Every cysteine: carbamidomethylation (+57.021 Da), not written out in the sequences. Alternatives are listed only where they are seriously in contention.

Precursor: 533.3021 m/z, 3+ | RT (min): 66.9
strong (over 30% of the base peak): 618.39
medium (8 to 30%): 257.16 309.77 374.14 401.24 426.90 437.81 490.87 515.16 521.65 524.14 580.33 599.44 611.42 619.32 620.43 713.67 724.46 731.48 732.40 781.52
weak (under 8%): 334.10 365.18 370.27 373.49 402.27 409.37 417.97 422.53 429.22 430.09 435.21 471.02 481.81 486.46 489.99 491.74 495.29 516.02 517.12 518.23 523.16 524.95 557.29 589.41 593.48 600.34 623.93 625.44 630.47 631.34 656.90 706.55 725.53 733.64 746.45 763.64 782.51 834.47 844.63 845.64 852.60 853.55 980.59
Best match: ATIDPLLGAQPFQAR
Match probability: 0.99
Theoretical neutral mass: 1596.8624 Da
Explained intensity: 62%
Precursor neutral mass: 1596.884 Da
Matched peaks:
309.77	y5^2+
374.14	y3 or y6^2+
401.24	b4
402.27	b4 iso1
409.37	y7^2+
426.90	b9^2+
437.81	y8^2+
490.87	b10^2+
599.44	y11^2+
611.42	b6
618.39	y5
619.32	y5 iso1
656.90	y12^2+
713.67	y13^2+
724.46	b7
725.53	b7 iso1
746.45	y6
781.52	b8
782.51	b8 iso1
834.47	b9-H2O
852.60	b9
853.55	b9 iso1
980.59	b10

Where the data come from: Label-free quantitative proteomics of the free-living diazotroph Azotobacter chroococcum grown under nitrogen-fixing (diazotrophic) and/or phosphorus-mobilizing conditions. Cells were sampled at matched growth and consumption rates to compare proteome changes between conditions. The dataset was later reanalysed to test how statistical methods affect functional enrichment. Cells washed in phosphate buffer, sonicated, proteins precipitated with 2D Clean-Up kit, resuspended in urea buffer; label-free LC-MS/MS on Orbitrap Fusion. Experimental condition: organism: Azotobacter chroococcum; strain: NCIMB 8003; material: cells. The digesting enzyme was trypsin. Mass spectrometer: Orbitrap Fusion. Fragmentation method: CID. The fragment scans are low resolution (about ±0.5 m/z).